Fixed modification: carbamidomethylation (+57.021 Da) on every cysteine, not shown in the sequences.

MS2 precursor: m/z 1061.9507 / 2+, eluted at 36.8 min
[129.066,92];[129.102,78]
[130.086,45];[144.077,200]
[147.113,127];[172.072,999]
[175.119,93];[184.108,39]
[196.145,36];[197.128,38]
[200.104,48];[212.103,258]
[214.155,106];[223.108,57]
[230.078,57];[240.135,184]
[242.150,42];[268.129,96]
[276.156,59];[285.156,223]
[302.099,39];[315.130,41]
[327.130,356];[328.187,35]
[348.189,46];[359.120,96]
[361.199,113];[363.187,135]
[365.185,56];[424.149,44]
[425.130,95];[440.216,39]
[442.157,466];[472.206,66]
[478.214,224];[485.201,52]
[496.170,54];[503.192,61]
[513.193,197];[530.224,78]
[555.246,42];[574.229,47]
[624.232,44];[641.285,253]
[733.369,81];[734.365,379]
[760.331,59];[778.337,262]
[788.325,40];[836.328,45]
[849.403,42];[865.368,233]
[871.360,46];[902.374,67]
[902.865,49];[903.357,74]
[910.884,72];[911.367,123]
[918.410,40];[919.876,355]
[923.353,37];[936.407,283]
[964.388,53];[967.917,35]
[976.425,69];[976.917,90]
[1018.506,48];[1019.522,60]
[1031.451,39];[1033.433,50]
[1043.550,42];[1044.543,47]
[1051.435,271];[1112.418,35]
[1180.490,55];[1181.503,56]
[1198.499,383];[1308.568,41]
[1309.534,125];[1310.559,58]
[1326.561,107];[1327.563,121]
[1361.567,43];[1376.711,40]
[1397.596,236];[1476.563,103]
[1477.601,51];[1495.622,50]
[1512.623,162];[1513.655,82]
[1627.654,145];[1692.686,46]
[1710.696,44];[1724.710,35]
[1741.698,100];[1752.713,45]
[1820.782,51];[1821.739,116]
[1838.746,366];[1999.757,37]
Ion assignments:
147.113 y1 +K
276.156 y2 +E
363.187 y3 +S
478.214 y4 +D
778.337 y6 +HY
865.368 y7 +S
936.407 y8 +A
1051.435 y9 +D
1198.499 y10 +F
1326.561 y11 +Q
1397.596 y12 +A
1512.623 y13 +D
1627.654 y14 +D
1741.698 y15 +N
871.360 y15^2
1838.746 y16 +P
919.876 y16^2
976.425 y17^2 +L
172.072 b1 +[+43.0058]-Q
285.156 b2 +L
129.102 y1-18
130.086 y1-17
760.331 y6-18
1180.490 y10-18
1309.534 y11-17
911.367 y16-17^2
268.129 b2-17
365.185 b3-17
1327.563 b12-18
144.077 a1
184.108 int. PN-28
200.104 int. AQ
212.103 int. PN
230.078 int. ND
302.099 int. DDA
315.130 int. DAQ
327.130 int. PND
440.216 int. LPND
442.157 int. PNDD
503.192 int. SHYD
513.193 int. PNDDA
1181.503 y10-18 iso1
Assignment: [+43.0058]-QLPNDDAQFDASHYDSEK (99%)
Calculated mass: 2121.8876 Da
Precursor error: -0.3 ppm
Cleavages seen: 16 of 17
From protein: Histone-binding protein RBBP4 (RBBP4, Q09028)
Residues: 85-102
Organism: Homo sapiens
Measured neutral mass: 2121.887 Da
Residues the ladder does not order: H13-Y14

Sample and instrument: The analysed material came from Homo sapiens. Sample conditions: clinical group: histologically normal; time: adult; material: monocytes; extract: basic reversed-phase peptide fractionation; method: basic reversed-phase fractionation, LTQ Orbitrap Elite; fraction: 12. The technique used to fragment the peptides was HCD.